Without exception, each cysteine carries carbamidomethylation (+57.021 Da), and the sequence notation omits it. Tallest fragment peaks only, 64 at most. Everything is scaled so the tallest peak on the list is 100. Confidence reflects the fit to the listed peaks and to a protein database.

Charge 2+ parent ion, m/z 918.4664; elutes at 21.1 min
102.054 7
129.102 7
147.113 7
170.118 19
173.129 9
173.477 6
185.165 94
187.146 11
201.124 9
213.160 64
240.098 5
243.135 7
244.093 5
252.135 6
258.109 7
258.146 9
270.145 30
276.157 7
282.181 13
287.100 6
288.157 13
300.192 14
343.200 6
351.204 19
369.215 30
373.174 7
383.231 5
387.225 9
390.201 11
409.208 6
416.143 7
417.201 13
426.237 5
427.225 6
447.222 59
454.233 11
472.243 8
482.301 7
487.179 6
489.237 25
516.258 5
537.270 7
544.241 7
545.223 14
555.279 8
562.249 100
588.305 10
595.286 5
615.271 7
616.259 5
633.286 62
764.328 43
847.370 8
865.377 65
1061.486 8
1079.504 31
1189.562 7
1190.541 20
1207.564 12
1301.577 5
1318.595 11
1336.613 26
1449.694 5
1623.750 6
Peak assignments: 562.25 -> y_5+, 185.17 -> a_2+, 865.38 -> y_8+, 213.16 -> b_2+, 633.29 -> y_6+, 447.22 -> y_4+, 764.33 -> y_7+, 1079.50 -> y_9+, 369.22 -> b_4-H2O+, 270.15 -> internal-ISS-H2O, 1336.61 -> y_11+, 1190.54 -> y_10-NH3+, 300.19 -> b_3+, 545.22 -> y_5-NH3+, 282.18 -> b_3-H2O+, 288.16 -> internal-ISS, 417.20 -> internal-SSIE, 1207.56 -> y_10+, 1318.60 -> y_11-H2O+, 390.20 -> y_3+, 454.23 -> internal-EQK[hydroxyisobutyryl]-H2O, 258.15 -> y_2-H2O+, 201.12 -> internal-IS, 173.13 -> internal-IS-CO, 387.23 -> b_4+, 847.37 -> y_8-H2O+, 472.24 -> internal-EQK[hydroxyisobutyryl], 102.05 -> immonium E, 243.14 -> internal-IE, 1189.56 -> y_10-H2O+, 615.27 -> y_6-H2O+, 258.11 -> internal-EQ, 373.17 -> y_3-NH3+, 544.24 -> y_5-H2O+, 276.16 -> y_2+, 147.11 -> y_1+, 129.10 -> y_1-H2O+, 482.30 -> b_5-H2O+, 416.14 -> internal-DGNE, 1623.75 -> y_14+, 343.20 -> internal-QK[hydroxyisobutyryl], 287.10 -> internal-DGN, 616.26 -> y_6-NH3+, 595.29 -> y_10-H2O++, 240.10 -> internal-EQ-H2O, 244.09 -> internal-NE, 1449.69 -> y_12+
Peptide: VISSIEQK[hydroxyisobutyryl]TMADGNEK [90%]
Chemical formula: C76H130N20O30S | Monoisotopic mass: 1834.8982 Da | Explained intensity: 85% | Cleavages seen: 14 of 15 | Protein match: 14-3-3 protein eta (Ywhah, P68510) | Species: Mus musculus

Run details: Sample source (organism): Mus musculus. Protease: trypsin. For these measurements the instrument was Q Exactive Plus and fragmentation was done by HCD.